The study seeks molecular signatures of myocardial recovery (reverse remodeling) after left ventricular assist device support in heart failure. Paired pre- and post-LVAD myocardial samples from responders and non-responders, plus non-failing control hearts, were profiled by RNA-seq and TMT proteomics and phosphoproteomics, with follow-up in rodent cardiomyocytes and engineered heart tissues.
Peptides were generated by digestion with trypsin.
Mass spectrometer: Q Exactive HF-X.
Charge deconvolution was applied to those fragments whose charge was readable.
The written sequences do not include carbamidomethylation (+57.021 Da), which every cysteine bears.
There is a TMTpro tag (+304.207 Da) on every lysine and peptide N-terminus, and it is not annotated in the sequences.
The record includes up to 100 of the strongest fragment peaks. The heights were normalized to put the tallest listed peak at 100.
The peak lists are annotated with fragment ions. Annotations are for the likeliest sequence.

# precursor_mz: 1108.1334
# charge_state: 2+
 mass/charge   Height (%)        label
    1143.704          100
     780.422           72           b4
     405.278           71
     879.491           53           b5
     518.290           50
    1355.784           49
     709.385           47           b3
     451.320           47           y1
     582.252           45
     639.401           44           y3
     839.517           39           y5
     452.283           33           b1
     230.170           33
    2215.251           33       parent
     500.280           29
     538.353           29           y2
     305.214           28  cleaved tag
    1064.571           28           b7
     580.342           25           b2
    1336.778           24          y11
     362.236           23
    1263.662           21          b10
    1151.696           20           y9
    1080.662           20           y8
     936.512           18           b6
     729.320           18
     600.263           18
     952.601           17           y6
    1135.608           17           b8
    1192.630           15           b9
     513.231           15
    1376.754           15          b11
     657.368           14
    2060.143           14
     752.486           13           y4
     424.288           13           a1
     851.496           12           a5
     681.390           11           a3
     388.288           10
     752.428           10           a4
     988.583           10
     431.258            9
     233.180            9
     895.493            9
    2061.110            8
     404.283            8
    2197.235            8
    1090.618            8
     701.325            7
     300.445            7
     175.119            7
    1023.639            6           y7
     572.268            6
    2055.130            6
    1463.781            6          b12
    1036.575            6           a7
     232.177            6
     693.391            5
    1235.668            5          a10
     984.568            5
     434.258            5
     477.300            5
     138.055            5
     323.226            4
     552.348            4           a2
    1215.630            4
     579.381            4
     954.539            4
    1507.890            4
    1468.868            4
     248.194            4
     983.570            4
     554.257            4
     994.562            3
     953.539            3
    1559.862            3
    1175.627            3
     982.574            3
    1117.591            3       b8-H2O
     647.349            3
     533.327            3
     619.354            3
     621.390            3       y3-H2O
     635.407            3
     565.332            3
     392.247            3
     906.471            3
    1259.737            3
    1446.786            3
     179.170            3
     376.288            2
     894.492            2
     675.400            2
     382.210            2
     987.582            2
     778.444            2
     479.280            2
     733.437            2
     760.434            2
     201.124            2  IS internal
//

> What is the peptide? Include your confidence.
FQEAVGQAGAISITSK
How sure: very high
Could also be: none in contention

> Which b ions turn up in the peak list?
b1, b2, b3, b4, b5, b6, b7, b8, b9, b10, b11 and b12.